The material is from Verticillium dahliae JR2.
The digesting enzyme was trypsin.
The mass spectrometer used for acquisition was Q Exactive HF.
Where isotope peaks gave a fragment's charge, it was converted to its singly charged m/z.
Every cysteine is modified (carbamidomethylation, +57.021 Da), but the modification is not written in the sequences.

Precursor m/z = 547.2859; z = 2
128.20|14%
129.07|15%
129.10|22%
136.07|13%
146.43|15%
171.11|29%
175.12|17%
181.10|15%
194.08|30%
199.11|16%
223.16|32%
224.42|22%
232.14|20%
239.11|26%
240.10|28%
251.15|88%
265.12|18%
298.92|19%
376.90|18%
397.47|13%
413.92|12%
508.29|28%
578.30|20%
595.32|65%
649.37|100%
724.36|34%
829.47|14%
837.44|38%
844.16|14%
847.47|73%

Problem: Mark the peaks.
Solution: {"175.12": "y1 +R", "232.14": "y2 +G", "508.29": "y4 +YI", "595.32": "y5 +S", "724.36": "y6 +E", "837.44": "y7 +L", "578.30": "y5-NH3", "239.11": "b2-H2O", "240.10": "b2-NH3", "136.07": "Y immonium"}

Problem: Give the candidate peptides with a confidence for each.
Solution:
1. QQLESYIGR [99%]

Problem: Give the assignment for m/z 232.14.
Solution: What appears at m/z 232.14 is y2, namely the last 2 residues (GR), charge 1+.

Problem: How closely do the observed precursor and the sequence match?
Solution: We calculate m/z 547.2855, so the error is +0.8 ppm.